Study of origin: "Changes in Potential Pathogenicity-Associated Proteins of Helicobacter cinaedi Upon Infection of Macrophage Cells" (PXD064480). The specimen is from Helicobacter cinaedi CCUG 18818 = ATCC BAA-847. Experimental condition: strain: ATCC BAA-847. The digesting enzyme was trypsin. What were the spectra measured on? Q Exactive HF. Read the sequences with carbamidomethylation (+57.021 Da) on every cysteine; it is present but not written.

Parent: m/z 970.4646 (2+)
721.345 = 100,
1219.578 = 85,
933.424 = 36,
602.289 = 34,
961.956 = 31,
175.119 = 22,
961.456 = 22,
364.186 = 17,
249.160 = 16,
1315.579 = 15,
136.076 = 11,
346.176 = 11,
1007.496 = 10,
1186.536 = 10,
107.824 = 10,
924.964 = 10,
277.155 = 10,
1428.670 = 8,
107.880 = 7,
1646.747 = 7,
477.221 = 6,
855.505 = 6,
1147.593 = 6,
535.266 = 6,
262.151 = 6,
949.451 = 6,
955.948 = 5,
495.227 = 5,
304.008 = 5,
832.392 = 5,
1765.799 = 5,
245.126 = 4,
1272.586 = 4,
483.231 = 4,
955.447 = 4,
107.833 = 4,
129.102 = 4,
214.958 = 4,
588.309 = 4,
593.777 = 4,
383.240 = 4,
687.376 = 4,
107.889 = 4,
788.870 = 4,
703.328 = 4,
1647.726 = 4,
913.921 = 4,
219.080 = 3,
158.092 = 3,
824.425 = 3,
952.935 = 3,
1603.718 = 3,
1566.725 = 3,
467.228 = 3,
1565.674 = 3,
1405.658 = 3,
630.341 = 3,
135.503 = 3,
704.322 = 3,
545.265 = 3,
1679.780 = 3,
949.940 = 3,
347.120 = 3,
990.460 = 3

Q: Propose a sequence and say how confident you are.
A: IYSMIENRPDWCISR - 0.99

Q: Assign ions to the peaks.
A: y1 +R at 175.119 | y2 +S at 262.151 | y4 +CI at 535.266 | y5 +W at 721.345 | y7 +PD at 933.424 | y8^2 +R at 545.265 | y9^2 +N at 602.289 | y12^2 +MIE at 788.870 | y13^2 +S at 832.392 | y14^2 +Y at 913.921 | b2 +IY at 277.155 | b3 +S at 364.186 | b4 +M at 495.227 | b8 at 1007.496 | b10 +PD at 1219.578 | b11 +W at 1405.658 | b11^2 at 703.328 | b12 +C at 1565.674 | b14 +IS at 1765.799 | y1-NH3 at 158.092 | y2-NH3 at 245.126 | y5-NH3 at 704.322 | y9-NH3 at 1186.536 | y9-NH3^2 at 593.777 | y10-NH3 at 1315.579 | y11-NH3 at 1428.670 | y13-NH3 at 1646.747 | b3-H2O at 346.176 | b4-H2O at 477.221 | a2 at 249.160 | prec-H2O^2 at 961.456 | prec-NH3^2 at 961.956 | internal SM at 219.080 | internal WC at 347.120 | internal NRPD at 483.231 | immonium Y at 136.076

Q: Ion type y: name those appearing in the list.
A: y1, y2, y4, y5, y7, y8, y9, y12, y13 and y14.